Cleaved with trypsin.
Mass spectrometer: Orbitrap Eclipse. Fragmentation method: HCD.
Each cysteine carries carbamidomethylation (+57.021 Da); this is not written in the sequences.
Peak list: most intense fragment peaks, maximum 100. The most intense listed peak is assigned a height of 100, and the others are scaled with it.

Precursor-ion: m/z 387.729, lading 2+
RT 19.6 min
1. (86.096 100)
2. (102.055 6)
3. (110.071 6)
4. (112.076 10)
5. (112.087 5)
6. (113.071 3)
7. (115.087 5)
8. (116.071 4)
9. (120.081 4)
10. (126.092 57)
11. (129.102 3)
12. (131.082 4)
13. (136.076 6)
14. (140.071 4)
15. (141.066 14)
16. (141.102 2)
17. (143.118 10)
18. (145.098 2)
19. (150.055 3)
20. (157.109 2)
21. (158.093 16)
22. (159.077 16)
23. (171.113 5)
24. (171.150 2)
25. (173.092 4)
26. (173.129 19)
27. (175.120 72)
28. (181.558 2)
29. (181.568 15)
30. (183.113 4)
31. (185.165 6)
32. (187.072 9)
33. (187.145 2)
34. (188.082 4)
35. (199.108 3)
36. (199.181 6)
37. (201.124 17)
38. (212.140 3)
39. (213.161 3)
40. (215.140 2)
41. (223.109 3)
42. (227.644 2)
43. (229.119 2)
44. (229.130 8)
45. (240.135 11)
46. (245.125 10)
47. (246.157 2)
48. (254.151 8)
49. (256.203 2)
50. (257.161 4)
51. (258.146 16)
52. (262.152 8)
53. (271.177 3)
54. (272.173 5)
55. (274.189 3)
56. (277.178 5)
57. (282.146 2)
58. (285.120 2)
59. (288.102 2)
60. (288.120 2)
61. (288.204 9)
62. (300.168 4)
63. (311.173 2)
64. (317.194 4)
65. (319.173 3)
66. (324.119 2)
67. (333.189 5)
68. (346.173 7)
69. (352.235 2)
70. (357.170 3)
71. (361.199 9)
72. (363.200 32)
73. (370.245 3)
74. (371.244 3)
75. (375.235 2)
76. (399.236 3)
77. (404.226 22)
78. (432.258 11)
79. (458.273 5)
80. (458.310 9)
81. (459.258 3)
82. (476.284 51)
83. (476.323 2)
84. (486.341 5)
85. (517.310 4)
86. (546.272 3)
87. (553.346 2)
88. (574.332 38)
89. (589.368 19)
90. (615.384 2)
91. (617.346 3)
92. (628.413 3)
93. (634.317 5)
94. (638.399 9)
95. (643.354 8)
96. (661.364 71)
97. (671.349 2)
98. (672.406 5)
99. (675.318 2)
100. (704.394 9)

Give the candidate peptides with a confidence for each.
ISGLSAAR (0.99)

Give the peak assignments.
[(175.120, "y1"), (246.157, "y2"), (317.194, "y3"), (404.226, "y4"), (517.310, "y5"), (574.332, "y6"), (661.364, "y7"), (201.124, "b2"), (258.146, "b3"), (157.109, "y1-18"), (158.093, "y1-17"), (229.130, "y2-17"), (300.168, "y3-17"), (643.354, "y7-18"), (183.113, "b2-18"), (240.135, "b3-18"), (173.129, "a2"), (131.082, "int SA-28"), (141.066, "int SA-18"), (143.118, "int GL-28"), (159.077, "int SA"), (171.113, "int GL"), (86.096, "L/I immonium"), (112.087, "R-17 immonium")]
Likely interfering peptide: ADIITSR [z=2] - b2 187.072, y2 262.152, y3 363.200, y4 476.284, y5 589.368, y6 704.394